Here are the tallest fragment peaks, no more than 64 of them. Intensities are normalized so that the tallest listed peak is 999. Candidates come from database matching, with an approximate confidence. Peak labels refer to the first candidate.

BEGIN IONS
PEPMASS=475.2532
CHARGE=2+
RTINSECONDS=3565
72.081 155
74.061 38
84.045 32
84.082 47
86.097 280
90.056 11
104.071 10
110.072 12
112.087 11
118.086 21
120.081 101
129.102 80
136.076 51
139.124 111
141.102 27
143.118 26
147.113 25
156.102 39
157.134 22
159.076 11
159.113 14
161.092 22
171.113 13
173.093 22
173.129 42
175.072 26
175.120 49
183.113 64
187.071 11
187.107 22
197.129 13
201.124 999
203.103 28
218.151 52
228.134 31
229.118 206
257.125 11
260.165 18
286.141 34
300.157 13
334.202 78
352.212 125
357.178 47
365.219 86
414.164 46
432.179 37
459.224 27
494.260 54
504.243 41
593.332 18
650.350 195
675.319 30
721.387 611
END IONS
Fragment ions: y1 147.113 | y2 218.151 | y3 365.219 | y4 494.260 | y5 593.332 | y6 650.350 | y7 721.387 | b2 229.118 | b3 300.157 | b4 357.178 | y1-H2O 129.102 | a2 201.124 | int AGV 228.134 | int GVE 286.141 | imm(V) 72.081 | imm(E-H2O) 84.045 | imm(K-NH3) 84.082 | imm(L/I) 86.097 | imm(F) 120.081
Peptide matches:
#1 DIAGVEFAK (confidence 0.99)
PTMs: none | Elemental formula: C43H68N10O14 | Calculated monoisotopic mass: 948.4916 Da | Precursor error: +0.2 ppm | Bond coverage: 7 of 8 | Organism: Homo sapiens | Observed mass: 948.492 Da | Residues whose order the peaks leave open: D1-I2

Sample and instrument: The sample analysed here came from Homo sapiens. The sample: extract: MHC class I immunoprecipitated peptides. No protease step here; the peptides were measured undigested. For these measurements the instrument was orbitrap.